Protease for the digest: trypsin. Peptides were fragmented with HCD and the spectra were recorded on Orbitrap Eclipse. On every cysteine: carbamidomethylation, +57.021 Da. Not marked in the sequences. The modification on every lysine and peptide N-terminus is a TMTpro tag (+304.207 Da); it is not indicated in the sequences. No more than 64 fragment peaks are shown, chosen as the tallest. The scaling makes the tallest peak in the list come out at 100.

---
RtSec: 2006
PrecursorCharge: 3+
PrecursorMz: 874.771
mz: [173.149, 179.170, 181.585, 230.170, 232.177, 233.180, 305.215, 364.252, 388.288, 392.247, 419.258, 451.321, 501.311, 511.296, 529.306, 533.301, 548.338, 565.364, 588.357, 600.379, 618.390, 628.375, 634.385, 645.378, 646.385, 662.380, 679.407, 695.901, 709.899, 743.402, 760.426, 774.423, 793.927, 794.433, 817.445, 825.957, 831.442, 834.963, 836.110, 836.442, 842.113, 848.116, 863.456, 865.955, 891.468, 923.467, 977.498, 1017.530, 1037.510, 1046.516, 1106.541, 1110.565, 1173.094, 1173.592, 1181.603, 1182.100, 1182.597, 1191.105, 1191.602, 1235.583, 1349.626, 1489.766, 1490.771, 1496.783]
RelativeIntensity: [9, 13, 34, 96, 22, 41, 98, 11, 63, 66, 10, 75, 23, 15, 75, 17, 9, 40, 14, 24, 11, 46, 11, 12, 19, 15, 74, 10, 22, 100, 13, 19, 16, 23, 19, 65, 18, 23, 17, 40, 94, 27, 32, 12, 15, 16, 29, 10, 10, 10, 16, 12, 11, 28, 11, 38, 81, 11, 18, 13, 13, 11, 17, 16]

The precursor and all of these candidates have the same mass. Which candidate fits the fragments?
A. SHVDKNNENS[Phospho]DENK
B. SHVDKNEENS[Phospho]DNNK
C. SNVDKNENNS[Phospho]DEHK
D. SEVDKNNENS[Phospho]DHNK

B, namely SHVDKNEENS[Phospho]DNNK. For the b and y ions, the match counts are 8 for A, 13 for B, 2 for C and 4 for D.

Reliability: 99%
Assignments: 305.215: tag ion | 364.252: a1 | 392.247: b1 | 451.321: y1 | 501.311: a2 | 511.296: b2-H2O | 529.306: b2 | 548.338: y2-NH3 | 565.364: y2 | 588.357: b5^2 | 600.379: a3 | 628.375: b3 | 645.378: b6^2 | 662.380: y3-NH3 | 679.407: y3 | 709.899: b7^2 | 743.402: b4 | 774.423: b8^2 | 794.433: y4 | 831.442: b9^2 | 842.113: precursor-H3PO4^3 | 863.456: y5-H3PO4 | 865.955: b10-H3PO4^2 | 891.468: y10-H3PO4^2 | 923.467: b11-H3PO4^2 | 977.498: y6-H3PO4 | 1037.510: b13-H3PO4^2 | 1106.541: y7-H3PO4 | 1235.583: y8-H3PO4 | 1349.626: y9-H3PO4